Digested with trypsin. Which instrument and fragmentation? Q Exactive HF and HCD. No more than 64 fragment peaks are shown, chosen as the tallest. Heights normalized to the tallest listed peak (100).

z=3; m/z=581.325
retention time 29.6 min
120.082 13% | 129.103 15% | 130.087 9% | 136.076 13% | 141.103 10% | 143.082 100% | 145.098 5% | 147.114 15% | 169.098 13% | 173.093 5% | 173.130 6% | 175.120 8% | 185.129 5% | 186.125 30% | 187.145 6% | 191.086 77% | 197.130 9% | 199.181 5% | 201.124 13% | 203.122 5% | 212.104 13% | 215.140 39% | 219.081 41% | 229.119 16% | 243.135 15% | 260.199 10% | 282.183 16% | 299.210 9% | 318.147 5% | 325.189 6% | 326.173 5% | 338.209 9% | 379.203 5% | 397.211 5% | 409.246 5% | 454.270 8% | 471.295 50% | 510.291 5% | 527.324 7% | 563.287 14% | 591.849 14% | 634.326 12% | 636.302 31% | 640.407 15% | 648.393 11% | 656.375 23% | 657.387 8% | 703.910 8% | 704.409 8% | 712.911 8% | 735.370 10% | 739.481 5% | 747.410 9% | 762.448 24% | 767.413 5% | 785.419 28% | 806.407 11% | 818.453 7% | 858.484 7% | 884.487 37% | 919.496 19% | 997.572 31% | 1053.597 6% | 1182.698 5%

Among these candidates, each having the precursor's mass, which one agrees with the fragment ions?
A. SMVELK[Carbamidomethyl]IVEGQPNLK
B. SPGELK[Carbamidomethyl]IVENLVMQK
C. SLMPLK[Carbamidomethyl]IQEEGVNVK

A fits best. b and y ions that find a matching peak: 15 for A, 1 for B and 3 for C.

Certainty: 0.90
Annotated peaks: y1 = 147.114, y2 = 260.199, y4 = 471.295, y6 = 656.375, y7 = 785.419, y8 = 884.487, y9 = 997.572, y10 = 1182.698, y10++ = 591.849, y11++ = 648.393, y12++ = 712.911, y13++ = 762.448, b2 = 219.081, b3 = 318.147, b7 = 858.484, y1-H2O = 129.103, y1-NH3 = 130.087, y4-NH3 = 454.270, y7-H2O = 767.413, y12-H2O++ = 703.910, a2 = 191.086, int. VE-CO = 201.124, int. PN = 212.104, int. EL-CO = 215.140, int. VE = 229.119, int. EL = 243.135, int. LK[Carbamidomethyl] = 299.210, int. PNL = 325.189, int. VELK[Carbamidomethyl] = 527.324, y12-H2O++ isotope = 704.409